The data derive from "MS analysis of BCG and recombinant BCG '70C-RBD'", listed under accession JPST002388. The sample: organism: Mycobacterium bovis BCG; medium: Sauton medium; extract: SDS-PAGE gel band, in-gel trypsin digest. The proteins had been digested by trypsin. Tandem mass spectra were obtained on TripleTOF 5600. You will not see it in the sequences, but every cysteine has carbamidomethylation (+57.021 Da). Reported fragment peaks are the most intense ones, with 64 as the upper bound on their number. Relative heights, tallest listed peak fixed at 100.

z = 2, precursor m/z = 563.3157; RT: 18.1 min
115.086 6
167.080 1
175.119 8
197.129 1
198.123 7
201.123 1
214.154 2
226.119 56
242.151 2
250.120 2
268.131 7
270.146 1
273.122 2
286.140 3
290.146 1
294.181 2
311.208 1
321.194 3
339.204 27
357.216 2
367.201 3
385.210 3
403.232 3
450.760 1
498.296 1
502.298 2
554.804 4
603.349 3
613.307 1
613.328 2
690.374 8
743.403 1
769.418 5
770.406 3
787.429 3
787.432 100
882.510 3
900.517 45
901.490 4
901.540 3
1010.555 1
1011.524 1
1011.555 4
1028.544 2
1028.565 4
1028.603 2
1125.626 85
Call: PQLPSTVLDR
Est. probability: 99%
Chemical formula: C49H84N14O16; Calculated mass: 1124.6190 Da; Mass error: -1.9 ppm; Bonds covered: 9 of 9; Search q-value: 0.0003; Neutral mass: 1124.617 Da; Order not shown by the fragments: none
Fragment matches:
  175.119 y1
  198.123 a2
  201.123 int(TV)
  214.154 int(QL-CO)
  226.119 b2
  242.151 int(QL)
  268.131 int(PST-H2O)
  273.122 y2-NH3
  286.140 int(PST)
  290.146 y2
  311.208 a3
  321.194 b3-H2O
  339.204 b3
  385.210 int(PSTV)
  403.232 y3
  450.760 y8++
  498.296 int(PSTVL)
  502.298 y4
  554.804 p-NH3++
  603.349 y5
  613.328 int(PSTVLD)
  690.374 y6
  769.418 y7-H2O
  770.406 y7-NH3
  787.432 y7
  882.510 y8-H2O
  900.517 y8
  1010.555 y9-H2O
  1011.555 y9-NH3
  1028.565 y9
  1125.626 p